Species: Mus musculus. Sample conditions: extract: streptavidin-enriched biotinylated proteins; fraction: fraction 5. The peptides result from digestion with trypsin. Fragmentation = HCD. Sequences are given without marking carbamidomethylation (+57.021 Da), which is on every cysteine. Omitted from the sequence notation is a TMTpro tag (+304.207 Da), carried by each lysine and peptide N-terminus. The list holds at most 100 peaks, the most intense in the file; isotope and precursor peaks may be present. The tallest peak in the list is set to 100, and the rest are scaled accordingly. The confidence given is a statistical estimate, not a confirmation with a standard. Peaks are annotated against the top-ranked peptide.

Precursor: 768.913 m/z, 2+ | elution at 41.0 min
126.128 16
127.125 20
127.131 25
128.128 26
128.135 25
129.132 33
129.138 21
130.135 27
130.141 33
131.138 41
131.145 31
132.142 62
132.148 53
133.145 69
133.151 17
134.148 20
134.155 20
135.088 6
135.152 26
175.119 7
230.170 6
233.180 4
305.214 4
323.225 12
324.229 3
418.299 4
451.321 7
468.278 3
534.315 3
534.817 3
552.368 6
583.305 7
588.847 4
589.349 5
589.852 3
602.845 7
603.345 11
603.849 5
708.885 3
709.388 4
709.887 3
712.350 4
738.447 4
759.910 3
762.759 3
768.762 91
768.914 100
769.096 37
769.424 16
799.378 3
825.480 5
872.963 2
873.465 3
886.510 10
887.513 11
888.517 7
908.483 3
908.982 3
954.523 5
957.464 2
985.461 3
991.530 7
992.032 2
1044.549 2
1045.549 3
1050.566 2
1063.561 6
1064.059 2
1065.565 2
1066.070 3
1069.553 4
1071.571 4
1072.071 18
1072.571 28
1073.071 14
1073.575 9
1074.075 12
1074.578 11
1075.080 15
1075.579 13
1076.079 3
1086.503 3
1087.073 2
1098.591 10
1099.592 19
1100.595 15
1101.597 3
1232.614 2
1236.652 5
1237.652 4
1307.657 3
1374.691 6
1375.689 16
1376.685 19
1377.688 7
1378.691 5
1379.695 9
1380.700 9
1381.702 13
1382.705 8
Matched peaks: 451.321 y1 +K, 552.368 y2 +T, 738.447 y3 +W, 825.480 y4 +S, 954.523 y5 +E, 1069.553 y6 +D, 468.278 b1 +Y, 583.305 b2 +D, 712.350 b3 +E, 799.378 b4 +S, 985.461 b5 +W, 1086.503 b6 +T, 957.464 a5, 759.910 p-H2O 2+, 768.914 p 2+, 305.214 whole tag, 126.128 reporter, 127.125 reporter, 127.131 reporter, 128.128 reporter, 128.135 reporter, 129.132 reporter, 129.138 reporter, 130.135 reporter, 130.141 reporter, 131.138 reporter, 131.145 reporter, 132.142 reporter, 132.148 reporter, 133.145 reporter, 133.151 reporter, 134.148 reporter, 134.155 reporter, 135.152 reporter
Assignment: YDESWTK
P(correct): 90%
Backbone bonds with an ion: 6 of 6
Neutral mass: 1535.811 Da